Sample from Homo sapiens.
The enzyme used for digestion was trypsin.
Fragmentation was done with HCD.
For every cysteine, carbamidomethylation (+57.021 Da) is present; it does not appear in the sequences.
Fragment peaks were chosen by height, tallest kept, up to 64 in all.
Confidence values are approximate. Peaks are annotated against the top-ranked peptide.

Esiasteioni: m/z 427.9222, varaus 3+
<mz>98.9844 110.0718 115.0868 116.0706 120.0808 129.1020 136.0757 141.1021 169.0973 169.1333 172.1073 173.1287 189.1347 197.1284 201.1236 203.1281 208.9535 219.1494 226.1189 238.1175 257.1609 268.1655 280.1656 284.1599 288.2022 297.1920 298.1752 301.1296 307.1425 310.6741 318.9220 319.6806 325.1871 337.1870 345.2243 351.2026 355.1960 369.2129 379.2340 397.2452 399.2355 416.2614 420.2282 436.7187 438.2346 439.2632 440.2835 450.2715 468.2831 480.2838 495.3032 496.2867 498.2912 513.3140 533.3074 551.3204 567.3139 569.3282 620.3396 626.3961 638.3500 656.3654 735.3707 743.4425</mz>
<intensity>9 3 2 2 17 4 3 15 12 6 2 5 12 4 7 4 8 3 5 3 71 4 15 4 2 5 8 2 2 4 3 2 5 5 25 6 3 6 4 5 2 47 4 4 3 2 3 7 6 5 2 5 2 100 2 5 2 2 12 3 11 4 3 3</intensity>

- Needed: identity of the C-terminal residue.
  Arginine (R).

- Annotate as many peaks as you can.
  189.1347 [y1 +R[Methyl]], 288.2022 [y2 +V], 345.2243 [y3 +G], 416.2614 [y4 +A], 513.3140 [y5 +P], 257.1609 [y5++], 626.3961 [y6 +L], 169.0973 [b2 +AP], 268.1655 [b3 +V], 369.2129 [b4 +T], 468.2831 [b5 +V], 569.3282 [b6 +T], 656.3654 [b7 +S], 172.1073 [y1-NH3], 399.2355 [y4-NH3], 496.2867 [y5-NH3], 351.2026 [b4-H2O], 450.2715 [b5-H2O], 551.3204 [b6-H2O], 638.3500 [b7-H2O], 141.1021 [a2], 440.2835 [a5], 169.1333 [internal PV-CO], 173.1287 [internal VT-CO], 197.1284 [internal PV], 201.1236 [internal VT], 226.1189 [internal PAG], 280.1656 [internal PVT-H2O], 298.1752 [internal PVT], 325.1871 [internal PAGV], 397.2452 [internal PVTV], 498.2912 [internal PVTVT]

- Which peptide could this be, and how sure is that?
  #1 APVTVTSLPAGVR[Methyl] | very high